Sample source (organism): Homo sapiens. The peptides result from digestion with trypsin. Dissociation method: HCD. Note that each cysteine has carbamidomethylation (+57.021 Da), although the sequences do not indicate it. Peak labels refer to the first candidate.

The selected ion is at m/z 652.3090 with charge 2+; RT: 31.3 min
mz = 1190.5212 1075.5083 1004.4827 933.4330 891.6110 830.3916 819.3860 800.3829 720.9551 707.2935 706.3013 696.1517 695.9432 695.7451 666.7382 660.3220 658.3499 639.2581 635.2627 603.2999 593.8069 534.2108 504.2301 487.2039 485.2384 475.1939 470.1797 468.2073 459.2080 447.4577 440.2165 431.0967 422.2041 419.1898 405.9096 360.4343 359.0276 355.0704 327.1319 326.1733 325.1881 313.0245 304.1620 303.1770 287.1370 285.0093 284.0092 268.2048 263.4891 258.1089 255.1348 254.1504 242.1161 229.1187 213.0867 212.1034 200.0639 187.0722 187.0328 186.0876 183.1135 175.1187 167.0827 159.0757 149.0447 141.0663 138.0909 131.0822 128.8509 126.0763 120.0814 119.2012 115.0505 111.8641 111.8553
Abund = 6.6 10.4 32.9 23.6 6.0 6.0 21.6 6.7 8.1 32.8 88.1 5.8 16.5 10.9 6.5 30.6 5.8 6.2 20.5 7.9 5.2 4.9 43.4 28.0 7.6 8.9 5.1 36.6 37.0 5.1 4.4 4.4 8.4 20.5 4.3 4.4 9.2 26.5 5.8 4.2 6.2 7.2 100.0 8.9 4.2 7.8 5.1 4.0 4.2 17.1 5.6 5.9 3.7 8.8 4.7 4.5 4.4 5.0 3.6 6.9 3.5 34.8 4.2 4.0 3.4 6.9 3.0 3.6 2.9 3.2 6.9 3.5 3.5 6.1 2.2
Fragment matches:
175.1187 → y1
304.1620 → y2
419.1898 → y3
534.2108 → y4
635.2627 → y5
706.3013 → y6
819.3860 → y7
933.4330 → y8
1004.4827 → y9
1075.5083 → y10
1190.5212 → y11
229.1187 → b2
485.2384 → b5
287.1370 → y2-17
468.2073 → b5-17
159.0757 → N[+0.9840]A-28 internal
186.0876 → AN internal
187.0722 → N[+0.9840]A internal
258.1089 → N[+0.9840]AA internal
Match: IN[+0.9840]AANIATDDER 99%
PTMs: deamidation on N2 | Molecular formula: C52H86N16O23 | From protein: Sodium/potassium-transporting ATPase subunit beta-2 (ATP1B2, P14415) | Organism: Homo sapiens | Order not fixed by the main ion series: none